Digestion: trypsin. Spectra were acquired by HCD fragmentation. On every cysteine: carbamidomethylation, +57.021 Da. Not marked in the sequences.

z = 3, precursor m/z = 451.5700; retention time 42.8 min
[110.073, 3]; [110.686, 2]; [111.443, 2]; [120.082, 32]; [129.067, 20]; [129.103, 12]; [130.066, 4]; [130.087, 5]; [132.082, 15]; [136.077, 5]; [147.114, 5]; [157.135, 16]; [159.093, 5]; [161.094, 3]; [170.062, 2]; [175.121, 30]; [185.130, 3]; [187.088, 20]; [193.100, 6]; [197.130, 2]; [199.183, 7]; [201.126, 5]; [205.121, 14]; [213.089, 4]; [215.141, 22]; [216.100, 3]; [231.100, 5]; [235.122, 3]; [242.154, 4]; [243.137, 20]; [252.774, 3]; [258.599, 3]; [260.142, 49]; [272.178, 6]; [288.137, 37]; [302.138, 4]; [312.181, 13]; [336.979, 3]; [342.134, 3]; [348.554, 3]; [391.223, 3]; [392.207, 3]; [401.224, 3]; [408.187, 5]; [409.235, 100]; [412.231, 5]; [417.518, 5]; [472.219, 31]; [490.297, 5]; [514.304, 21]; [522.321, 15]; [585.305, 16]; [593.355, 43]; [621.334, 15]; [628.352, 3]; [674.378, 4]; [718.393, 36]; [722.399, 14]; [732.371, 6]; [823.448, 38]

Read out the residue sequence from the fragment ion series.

Neutral mass 1351.688 Da (precursor m/z 451.5700, 3+).

y fragments, read from the C-terminus, starting with one water and one proton (19.018):
y1 175.121: +156.103 = R
y2 312.181: +137.060 = H
y3 409.235: +97.054 = P
y4 522.321: +113.086 = L/I
y5 593.355: +71.034 = A
y6 722.399: +129.044 = E
y7 823.448: +101.049 = T
Spacing between the final y ion and MH+: 529.25 = unidentified residues

b ions: N-terminus first, starting mass one proton (1.007):
b2 288.137: +287.130 = possibly M + R, or T + W
b3 401.224: +113.087 = L/I

The complement of y 823.448 lies 129.03 from b 401.224: E

Partial sequence: [gap 287.130]LETEALPHR. L is written for L/I.

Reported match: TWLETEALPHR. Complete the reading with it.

Gap 287.130 -> TW (287.127)
Its calculated mass is 1351.688 Da, and the precursor gives 1351.688.

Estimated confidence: good
Annotation: {"175.121": "y1", "312.181": "y2", "409.235": "y3", "205.121": "y3^2", "522.321": "y4", "593.355": "y5", "722.399": "y6", "823.448": "y7", "412.231": "y7^2", "288.137": "b2", "401.224": "b3", "391.223": "y3-H2O", "392.207": "y3-NH3", "260.142": "a2", "157.135": "int(AL-CO)", "185.130": "int(AL)", "213.089": "int(ET-H2O)", "215.141": "int(LE-CO)", "231.100": "int(ET)", "235.122": "int(PH)", "243.137": "int(LE)", "302.138": "int(TEA)", "110.073": "immonium H", "159.093": "immonium W"}